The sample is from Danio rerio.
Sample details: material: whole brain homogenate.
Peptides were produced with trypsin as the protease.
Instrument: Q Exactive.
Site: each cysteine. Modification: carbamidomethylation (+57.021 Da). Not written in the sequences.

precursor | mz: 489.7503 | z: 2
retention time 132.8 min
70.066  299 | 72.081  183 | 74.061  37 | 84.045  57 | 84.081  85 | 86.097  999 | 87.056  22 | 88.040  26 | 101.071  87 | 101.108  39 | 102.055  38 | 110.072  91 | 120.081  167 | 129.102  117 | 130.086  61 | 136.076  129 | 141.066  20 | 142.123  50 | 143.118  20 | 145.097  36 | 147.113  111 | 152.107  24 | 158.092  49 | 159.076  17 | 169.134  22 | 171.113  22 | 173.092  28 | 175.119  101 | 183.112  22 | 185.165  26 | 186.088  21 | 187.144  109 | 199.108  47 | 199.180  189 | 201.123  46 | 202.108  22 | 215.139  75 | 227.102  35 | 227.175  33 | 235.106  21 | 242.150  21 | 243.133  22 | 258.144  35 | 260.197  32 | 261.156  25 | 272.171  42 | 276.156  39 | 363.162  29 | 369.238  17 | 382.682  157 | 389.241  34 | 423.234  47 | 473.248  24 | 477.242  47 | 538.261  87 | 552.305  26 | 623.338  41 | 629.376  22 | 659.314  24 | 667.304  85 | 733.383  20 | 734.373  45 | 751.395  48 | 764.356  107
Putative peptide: LTPEDFTR [almost certain, 98%]
PTMs: none
Precursor error: +4.3 ppm
Bond coverage: 5 of 7
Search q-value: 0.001
Protein match: Vacuolar protein sorting-associated protein VTA1 homolog (vta1, A0A2R8RJY3)
Location: 260-267
Species: Danio rerio
Precursor neutral mass: 977.486 Da
Stretches of unproven order: L1-T2, F6-T7
Ions assigned: 70.07 [imm(P)] | 74.06 [imm(T)] | 84.05 [imm(E-H2O)] | 86.10 [imm(L/I)] | 88.04 [imm(D)] | 102.06 [imm(E)] | 120.08 [imm(F)] | 158.09 [y1-NH3] | 171.11 [TP-CO internal] | 175.12 [y1] | 187.14 [a2] | 199.11 [TP internal] | 215.14 [b2] | 227.10 [PE internal] | 382.68 [y6 2+] | 423.23 [y3] | 538.26 [y4] | 667.30 [y5] | 764.36 [y6]
Likely co-fragmented peptide: LLQAYLEK (2+, m/z 489.29): 147.11 [y1] | 227.18 [b2] | 276.16 [y2] | 389.24 [y3] | 552.31 [y4] | 623.34 [y5] | 751.40 [y6]